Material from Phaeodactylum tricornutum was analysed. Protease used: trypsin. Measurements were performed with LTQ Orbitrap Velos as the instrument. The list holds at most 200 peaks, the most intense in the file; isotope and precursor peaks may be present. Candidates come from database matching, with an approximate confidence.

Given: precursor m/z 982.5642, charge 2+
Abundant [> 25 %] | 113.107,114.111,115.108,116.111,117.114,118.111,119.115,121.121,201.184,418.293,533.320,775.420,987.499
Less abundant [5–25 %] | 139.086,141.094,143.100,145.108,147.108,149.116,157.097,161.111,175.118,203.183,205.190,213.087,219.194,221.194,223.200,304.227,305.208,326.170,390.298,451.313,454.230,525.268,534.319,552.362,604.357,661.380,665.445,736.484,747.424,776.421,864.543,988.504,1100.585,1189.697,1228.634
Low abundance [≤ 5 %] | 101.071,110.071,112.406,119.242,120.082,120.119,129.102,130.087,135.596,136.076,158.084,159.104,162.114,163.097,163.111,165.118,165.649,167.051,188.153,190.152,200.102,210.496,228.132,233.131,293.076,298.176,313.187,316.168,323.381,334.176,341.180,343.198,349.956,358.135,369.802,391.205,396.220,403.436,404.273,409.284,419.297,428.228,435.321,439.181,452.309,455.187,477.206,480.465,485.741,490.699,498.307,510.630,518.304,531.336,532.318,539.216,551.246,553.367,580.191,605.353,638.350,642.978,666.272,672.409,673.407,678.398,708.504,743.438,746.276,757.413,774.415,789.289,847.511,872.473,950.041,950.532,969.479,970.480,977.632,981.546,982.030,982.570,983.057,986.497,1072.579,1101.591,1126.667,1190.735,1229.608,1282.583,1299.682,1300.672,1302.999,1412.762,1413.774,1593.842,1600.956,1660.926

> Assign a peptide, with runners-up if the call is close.
1) (+304.21)-LDAGNPDIQALTK(+304.21) (99%)

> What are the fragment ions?
m/z 101.071: Imm-Q
m/z 113.107: tag reporter
m/z 114.111: tag reporter
m/z 115.108: tag reporter
m/z 116.111: tag reporter
m/z 117.114: tag reporter
m/z 118.111: tag reporter
m/z 119.115: tag reporter
m/z 120.119: tag reporter
m/z 121.121: tag reporter
m/z 200.102: internal QA
m/z 213.087: internal PD
m/z 305.208: cleaved tag
m/z 313.187: internal IQA
m/z 326.170: internal PDI
m/z 358.135: internal DAGN
m/z 390.298: a1
m/z 418.293: b1
m/z 419.297: b1 iso1
m/z 451.313: y1
m/z 454.230: internal PDIQ
m/z 533.320: b2
m/z 534.319: b2 iso1
m/z 552.362: y2
m/z 553.367: y2 iso1
m/z 604.357: b3
m/z 638.350: internal PDIQAL
m/z 661.380: b4
m/z 665.445: y3
m/z 736.484: y4
m/z 747.424: a5
m/z 757.413: b5-H2O
m/z 775.420: b5
m/z 776.421: b5 iso1
m/z 847.511: y5-NH3
m/z 864.543: y5
m/z 872.473: b6
m/z 969.479: b7-H2O
m/z 970.480: b7-H2O iso1
m/z 977.632: y6
m/z 987.499: b7
m/z 988.504: b7 iso1
m/z 1100.585: b8
m/z 1101.591: b8 iso1
m/z 1189.697: y8
m/z 1228.634: b9
m/z 1299.682: b10
m/z 1412.762: b11
m/z 1413.774: y11-H2O

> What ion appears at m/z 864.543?
The ion at m/z 864.543 is y5, corresponding to the last 5 residues (QALTK), charge 1+.